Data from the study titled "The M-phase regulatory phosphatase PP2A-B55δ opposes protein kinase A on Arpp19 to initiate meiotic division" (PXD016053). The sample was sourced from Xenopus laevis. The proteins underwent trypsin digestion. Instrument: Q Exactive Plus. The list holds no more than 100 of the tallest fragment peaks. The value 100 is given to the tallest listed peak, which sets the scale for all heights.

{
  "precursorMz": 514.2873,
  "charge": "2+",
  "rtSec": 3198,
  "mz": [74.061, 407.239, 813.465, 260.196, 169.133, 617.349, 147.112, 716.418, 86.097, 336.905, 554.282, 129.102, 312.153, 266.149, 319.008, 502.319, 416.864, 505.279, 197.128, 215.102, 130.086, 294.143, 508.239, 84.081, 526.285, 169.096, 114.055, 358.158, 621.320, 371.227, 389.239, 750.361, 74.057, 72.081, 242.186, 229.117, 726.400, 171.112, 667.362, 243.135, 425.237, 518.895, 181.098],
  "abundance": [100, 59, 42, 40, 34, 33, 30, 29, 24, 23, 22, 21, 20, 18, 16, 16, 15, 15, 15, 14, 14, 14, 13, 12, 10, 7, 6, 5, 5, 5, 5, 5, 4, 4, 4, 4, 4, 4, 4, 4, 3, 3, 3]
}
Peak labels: 147.112 = y1 +K | 260.196 = y2 +L | 389.239 = y3 +E | 502.319 = y4 +L | 617.349 = y5 +D | 716.418 = y6 +V | 813.465 = y7 +P | 407.239 = y7 2+ | 114.055 = b1 +(+42.01)-A | 215.102 = b2 +T | 312.153 = b3 +P | 129.102 = y1-H2O | 130.086 = y1-NH3 | 242.186 = y2-H2O | 371.227 = y3-H2O | 294.143 = b3-H2O | 508.239 = b5-H2O | 621.320 = b6-H2O | 750.361 = b7-H2O | 505.279 = precursor-H2O 2+ | 169.133 = internal PV-CO | 197.128 = internal PV | 229.117 = internal DL | 243.135 = internal LE | 358.158 = internal DLE | 425.237 = internal PVDL | 554.282 = internal PVDLE | 667.362 = internal PVDLEL | 72.081 = Imm-V | 74.061 = Imm-T | 84.081 = Imm-K-NH3 | 86.097 = Imm-L/I
Suggested sequence: (+42.01)-ATPVDLELK
Certainty: 0.99
Elemental formula: C46H78N10O16 | Calculated monoisotopic mass: 1026.5597 Da | Precursor mass error: +0.3 ppm | Share of listed intensity explained: 85% | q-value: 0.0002 | Protein match: Prefoldin subunit 1 (pfdn1.L, A0A1L8GXE1) | Protein positions: 2-10